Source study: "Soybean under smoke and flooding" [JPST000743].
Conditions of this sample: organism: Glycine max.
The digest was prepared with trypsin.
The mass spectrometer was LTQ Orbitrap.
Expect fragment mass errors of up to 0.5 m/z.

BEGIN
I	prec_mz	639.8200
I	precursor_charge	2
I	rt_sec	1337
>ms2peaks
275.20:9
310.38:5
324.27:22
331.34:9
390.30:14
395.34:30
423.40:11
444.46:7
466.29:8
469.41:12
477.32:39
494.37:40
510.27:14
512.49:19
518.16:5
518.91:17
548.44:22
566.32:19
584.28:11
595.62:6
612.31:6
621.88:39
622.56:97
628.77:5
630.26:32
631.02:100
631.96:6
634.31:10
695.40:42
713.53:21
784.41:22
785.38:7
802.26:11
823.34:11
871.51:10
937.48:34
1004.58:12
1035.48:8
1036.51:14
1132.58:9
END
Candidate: EIVNQFASDQK (high)
PTMs: none
Chemical formula: C55H87N15O20
Theoretical neutral mass: 1277.6252 Da
Precursor mass error: +0.2 ppm
Share of listed intensity explained: 55%
Order not fixed by the main ion series: E1-I2
Peak annotations: [(275.20, "y2"), (324.27, "b3-H2O"), (390.30, "y3"), (469.41, "y8(2+)"), (477.32, "y4"), (518.91, "y9(2+)"), (548.44, "y5"), (566.32, "b5-H2O"), (584.28, "b5"), (631.02, "prec-H2O(2+)"), (695.40, "y6"), (713.53, "b6-H2O"), (784.41, "b7-H2O"), (802.26, "b7"), (823.34, "y7"), (871.51, "b8-H2O"), (937.48, "y8"), (1004.58, "b9"), (1036.51, "y9"), (1132.58, "b10")]